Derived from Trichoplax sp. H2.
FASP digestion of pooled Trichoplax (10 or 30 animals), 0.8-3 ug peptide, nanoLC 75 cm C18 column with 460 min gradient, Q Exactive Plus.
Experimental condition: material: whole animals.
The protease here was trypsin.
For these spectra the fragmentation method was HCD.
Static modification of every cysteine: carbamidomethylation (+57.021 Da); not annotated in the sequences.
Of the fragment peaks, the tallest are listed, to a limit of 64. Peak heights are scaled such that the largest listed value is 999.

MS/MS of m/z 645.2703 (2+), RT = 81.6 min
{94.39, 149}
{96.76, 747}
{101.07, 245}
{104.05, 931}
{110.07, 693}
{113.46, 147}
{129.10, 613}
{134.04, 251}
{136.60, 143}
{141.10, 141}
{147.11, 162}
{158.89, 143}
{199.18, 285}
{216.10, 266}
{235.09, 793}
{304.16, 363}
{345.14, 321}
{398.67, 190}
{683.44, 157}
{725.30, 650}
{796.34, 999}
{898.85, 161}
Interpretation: HTEEEVAMQTD (confidence 90%)
PTMs: none
Theoretical neutral mass: 1288.5241 Da
Share of listed intensity explained: 59%
Annotated peaks:
{94.39, 149} ?
{96.76, 747} ?
{101.07, 245} Imm-Q
{104.05, 931} Imm-M
{110.07, 693} Imm-H
{113.46, 147} ?
{129.10, 613} ?
{134.04, 251} y1
{136.60, 143} ?
{141.10, 141} ?
{147.11, 162} ?
{158.89, 143} ?
{199.18, 285} ?
{216.10, 266} ?
{235.09, 793} y2
{304.16, 363} ?
{345.14, 321} y3-H2O
{398.67, 190} b7++
{683.44, 157} ?
{725.30, 650} b6
{796.34, 999} b7
{898.85, 161} ?